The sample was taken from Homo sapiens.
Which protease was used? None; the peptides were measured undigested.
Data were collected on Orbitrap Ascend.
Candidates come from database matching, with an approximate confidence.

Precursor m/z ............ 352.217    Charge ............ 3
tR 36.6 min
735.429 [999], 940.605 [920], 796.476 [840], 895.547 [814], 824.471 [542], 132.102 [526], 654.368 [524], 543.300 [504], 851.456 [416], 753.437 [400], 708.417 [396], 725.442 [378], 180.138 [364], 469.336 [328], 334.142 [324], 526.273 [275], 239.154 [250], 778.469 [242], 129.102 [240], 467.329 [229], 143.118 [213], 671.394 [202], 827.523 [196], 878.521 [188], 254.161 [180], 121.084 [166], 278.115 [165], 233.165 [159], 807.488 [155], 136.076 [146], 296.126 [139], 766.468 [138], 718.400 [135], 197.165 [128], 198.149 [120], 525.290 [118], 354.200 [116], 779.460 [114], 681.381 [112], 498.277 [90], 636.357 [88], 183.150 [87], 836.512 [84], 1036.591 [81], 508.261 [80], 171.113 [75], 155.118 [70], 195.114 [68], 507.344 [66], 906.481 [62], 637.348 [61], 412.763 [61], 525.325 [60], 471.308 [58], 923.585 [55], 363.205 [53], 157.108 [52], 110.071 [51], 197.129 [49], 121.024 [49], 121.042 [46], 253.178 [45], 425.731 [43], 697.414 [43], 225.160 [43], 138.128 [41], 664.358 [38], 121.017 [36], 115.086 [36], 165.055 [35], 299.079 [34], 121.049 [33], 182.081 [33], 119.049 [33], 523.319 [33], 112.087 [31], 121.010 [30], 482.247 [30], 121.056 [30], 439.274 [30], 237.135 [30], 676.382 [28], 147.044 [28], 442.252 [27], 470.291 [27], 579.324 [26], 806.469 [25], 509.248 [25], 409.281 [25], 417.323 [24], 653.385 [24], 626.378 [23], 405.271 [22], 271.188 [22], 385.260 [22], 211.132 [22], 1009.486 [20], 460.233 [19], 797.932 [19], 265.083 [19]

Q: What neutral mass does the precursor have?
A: 1053.629 Da [(m/z − 1.00728) × 3].

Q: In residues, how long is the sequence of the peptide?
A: Its length is 10 residues.

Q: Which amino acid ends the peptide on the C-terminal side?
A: L/I = leucine or isoleucine.

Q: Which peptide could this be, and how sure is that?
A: RPNGTKVAVL
Reliability: 99%
Competing matches: -

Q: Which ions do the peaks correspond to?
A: R-NH3 immonium = 112.087, y1 = 132.102, b2-NH3 = 237.135, b2 = 254.161, a5 = 498.277, b5-H2O = 508.261, b5-NH3 = 509.248, b5 = 526.273, b6-H2O = 636.357, b6-NH3 = 637.348, b6 = 654.368, a7 = 725.442, b7-H2O = 735.429, b7 = 753.437, a8 = 796.476, b8-H2O = 806.469, b8 = 824.471

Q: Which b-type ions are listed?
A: b2, b5, b6, b7 and b8.